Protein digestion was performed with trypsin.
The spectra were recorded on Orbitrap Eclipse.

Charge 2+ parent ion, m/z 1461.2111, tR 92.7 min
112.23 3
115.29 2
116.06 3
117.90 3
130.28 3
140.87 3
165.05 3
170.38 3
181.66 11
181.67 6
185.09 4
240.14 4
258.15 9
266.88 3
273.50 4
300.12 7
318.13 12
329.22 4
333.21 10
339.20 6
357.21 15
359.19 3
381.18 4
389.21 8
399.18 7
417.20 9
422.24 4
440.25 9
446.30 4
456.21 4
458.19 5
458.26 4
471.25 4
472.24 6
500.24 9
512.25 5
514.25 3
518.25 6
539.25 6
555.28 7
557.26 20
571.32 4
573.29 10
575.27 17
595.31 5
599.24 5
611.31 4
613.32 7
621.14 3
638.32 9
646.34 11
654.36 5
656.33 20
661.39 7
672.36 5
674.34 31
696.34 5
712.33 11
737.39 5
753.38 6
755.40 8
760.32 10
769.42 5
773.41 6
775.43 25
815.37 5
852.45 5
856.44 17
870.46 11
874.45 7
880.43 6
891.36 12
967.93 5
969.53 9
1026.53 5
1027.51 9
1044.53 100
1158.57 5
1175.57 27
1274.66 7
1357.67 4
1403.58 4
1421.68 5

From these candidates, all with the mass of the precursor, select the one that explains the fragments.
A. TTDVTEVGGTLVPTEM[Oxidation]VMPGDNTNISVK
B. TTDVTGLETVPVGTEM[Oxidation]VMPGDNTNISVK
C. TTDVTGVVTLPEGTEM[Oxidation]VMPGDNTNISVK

Choice C, TTDVTGVVTLPEGTEM[Oxidation]VMPGDNTNISVK.

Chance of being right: 99%
Fragment ions: 185.09 [b2-H2O]; 240.14 [internal-VTG-H2O]; 258.15 [internal-VTG]; 300.12 [b3-H2O]; 318.13 [b3]; 333.21 [y3]; 357.21 [internal-VTGV]; 389.21 [a4]; 399.18 [b4-H2O]; 417.20 [b4]; 446.30 [y4]; 500.24 [b5-H2O]; 518.25 [b5]; 557.26 [b6-H2O]; 575.27 [b6]; 599.24 [internal-PGDNTN]; 646.34 [a7]; 656.33 [b7-H2O]; 661.39 [y6]; 674.34 [b7]; 755.40 [b8-H2O]; 773.41 [b8]; 775.43 [y7]; 856.44 [b9-H2O]; 874.45 [b9]; 967.93 [y18^2]; 969.53 [b10-H2O]; 1026.53 [y10-H2O]; 1027.51 [y10-NH3]; 1044.53 [y10]; 1175.57 [y11]; 1274.66 [y12]; 1421.68 [y13]